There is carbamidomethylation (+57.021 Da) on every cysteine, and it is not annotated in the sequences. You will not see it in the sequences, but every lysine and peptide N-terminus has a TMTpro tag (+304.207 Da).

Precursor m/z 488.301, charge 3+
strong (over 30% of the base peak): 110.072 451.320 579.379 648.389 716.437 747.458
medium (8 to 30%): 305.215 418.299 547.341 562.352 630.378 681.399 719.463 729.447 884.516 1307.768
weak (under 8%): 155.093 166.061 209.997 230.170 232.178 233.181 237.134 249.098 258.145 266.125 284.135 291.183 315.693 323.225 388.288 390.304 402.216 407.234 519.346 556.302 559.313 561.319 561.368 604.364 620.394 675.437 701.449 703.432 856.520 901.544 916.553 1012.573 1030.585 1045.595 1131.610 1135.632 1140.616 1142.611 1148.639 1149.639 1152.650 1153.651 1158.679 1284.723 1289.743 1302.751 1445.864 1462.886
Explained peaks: {"451.320": "y1", "579.379": "y2", "716.437": "y3", "916.553": "y5", "1045.595": "y6", "418.299": "b1", "547.341": "b2", "648.389": "b3", "747.458": "b4", "884.516": "b5", "1012.573": "b6", "561.368": "y2-H2O", "562.352": "y2-NH3", "630.378": "b3-H2O", "729.447": "b4-H2O", "390.304": "a1", "519.346": "a2", "620.394": "a3", "719.463": "a4", "856.520": "a5", "1462.886": "p", "237.134": "int. VH", "266.125": "int. HQ", "110.072": "immonium H", "305.215": "cleaved tag"}
Proposed sequence: LETVHQK
Certainty: 0.99
Theoretical neutral mass: 1461.8801 Da; Backbone bonds with an ion: 6 of 6; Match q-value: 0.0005; Source protein: Plectin isoform X1 (LOC103048428, A0A9F3QTW4); Protein's organism: Python bivittatus; Neutral mass: 1461.881 Da

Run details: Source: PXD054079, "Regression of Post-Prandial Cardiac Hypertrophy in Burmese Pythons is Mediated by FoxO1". Derived from Python bivittatus. The sample: material: heart ventricle tissue; mixed: pooled feeding timepoints (TMT multiplex). The sample was digested using trypsin. The data come from Q Exactive HF-X. These are deconvoluted peaks, so an ion of higher charge, the precursor included, can appear at its 1+ m/z.